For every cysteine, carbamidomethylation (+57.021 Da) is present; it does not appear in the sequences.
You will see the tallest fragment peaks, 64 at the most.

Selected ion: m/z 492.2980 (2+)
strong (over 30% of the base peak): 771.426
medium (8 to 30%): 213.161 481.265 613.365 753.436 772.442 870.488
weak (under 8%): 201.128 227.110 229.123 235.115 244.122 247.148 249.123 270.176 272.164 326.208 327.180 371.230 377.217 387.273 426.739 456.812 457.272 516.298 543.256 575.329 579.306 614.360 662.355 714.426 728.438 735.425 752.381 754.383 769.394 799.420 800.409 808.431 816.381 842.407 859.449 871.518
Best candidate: IVGTPEVIR - 99%
Elemental formula: C44H78N12O13 | Monoisotopic mass: 982.5811 Da | Mass error: +0.3 ppm | Intensity explained: 68% | Cleavages seen: 5 of 8 | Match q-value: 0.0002 | Stretches of unproven order: P5-E6, V7-R9
Fragment annotation: y3 (387.27), y5 (613.37), y6 (714.43), y7 (771.43), y8 (870.49), b2 (213.16), b4 (371.23), y7-H2O (753.44), y7-H2O^2+ (377.22), b6-H2O (579.31)

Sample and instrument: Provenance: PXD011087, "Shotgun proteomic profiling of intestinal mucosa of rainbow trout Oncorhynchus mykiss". Sample source (organism): Oncorhynchus mykiss. Rainbow trout were bath-exposed to Yersinia ruckeri biotype 1 (CSF007-82) or biotype 2 (A7959-11), or mock-exposed to sterile broth, and the posterior intestinal mucosa was sampled to profile proteome changes. Pools of three fish form three biological replicates per group; these runs are the information-dependent acquisition runs at 3 days post exposure. Sample conditions: material: posterior intestinal mucosa; treatment: mock exposure (sterile tryptic soya broth); time: 3 days post exposure; extract: FASP tryptic digest. Protease used: trypsin. Spectrometer: TripleTOF 5600.